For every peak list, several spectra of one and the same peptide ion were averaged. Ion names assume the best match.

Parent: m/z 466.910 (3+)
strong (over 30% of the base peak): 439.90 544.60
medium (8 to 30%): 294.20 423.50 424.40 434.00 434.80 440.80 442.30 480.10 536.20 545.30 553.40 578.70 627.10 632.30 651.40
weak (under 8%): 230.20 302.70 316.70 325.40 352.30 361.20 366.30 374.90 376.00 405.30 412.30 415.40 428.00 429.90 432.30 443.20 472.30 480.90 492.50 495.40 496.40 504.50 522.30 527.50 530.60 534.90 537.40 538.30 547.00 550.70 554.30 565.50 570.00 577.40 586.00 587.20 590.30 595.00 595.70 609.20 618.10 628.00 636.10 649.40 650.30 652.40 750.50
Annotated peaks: 294.20 -> y2, 536.20 -> y4, 651.40 -> y5, 750.50 -> y6, 578.70 -> y9++, 649.40 -> b5, 553.40 -> b9++, 480.10 -> b8-H2O++, 544.60 -> b9-H2O++, 423.50 -> b7-H2O++ or y3, 627.10 -> b10++ or y10-H2O++, 652.40 -> y5 isotope
Assignment: QNLRHVDIEM[Oxidation]K
Certainty: 0.99
Mods: oxidation on M10; Explained intensity: 32%; Bond coverage: 5 of 10; Protein's organism: Schizosaccharomyces pombe; Order not fixed by the main ion series: Q1-N2, L3-H5, I8-E9, M10-K11

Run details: Origin (species): Schizosaccharomyces pombe. Fragmentation: CID. Fragment tolerance: 0.5 m/z.